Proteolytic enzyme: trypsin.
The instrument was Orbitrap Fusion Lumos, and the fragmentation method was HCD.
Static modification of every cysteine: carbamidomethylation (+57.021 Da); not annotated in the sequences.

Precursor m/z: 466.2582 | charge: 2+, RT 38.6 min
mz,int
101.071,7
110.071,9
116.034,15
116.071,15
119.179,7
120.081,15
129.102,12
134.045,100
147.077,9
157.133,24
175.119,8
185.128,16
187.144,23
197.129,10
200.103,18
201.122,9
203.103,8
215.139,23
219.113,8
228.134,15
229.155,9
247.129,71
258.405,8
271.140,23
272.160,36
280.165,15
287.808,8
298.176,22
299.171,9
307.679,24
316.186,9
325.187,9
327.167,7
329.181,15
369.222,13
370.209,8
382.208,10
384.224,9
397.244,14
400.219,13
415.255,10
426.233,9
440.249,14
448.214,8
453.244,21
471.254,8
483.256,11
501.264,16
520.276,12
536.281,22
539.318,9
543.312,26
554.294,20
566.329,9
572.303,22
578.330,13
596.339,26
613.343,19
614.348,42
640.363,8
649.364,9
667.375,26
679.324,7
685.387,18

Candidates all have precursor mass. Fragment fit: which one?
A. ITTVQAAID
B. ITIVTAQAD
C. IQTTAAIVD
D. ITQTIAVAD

ITTVQAAID, option A.

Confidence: 99%
Identified fragments:
101.07	Q immonium
116.03	y1-H2O
134.05	y1
157.13	internal AI-CO
185.13	internal AI
187.14	a2
197.13	b2-H2O
200.10	internal QA
201.12	internal TV
203.10	internal TT
215.14	b2
228.13	internal VQ
247.13	y2
271.14	internal QAA
298.18	b3-H2O
299.17	internal VQA
316.19	b3
329.18	internal TVQ
370.21	internal VQAA
384.22	internal QAAI
397.24	b4-H2O
400.22	internal TVQA
415.26	b4
543.31	b5
596.34	b6-H2O
614.35	b6
667.38	b7-H2O
685.39	b7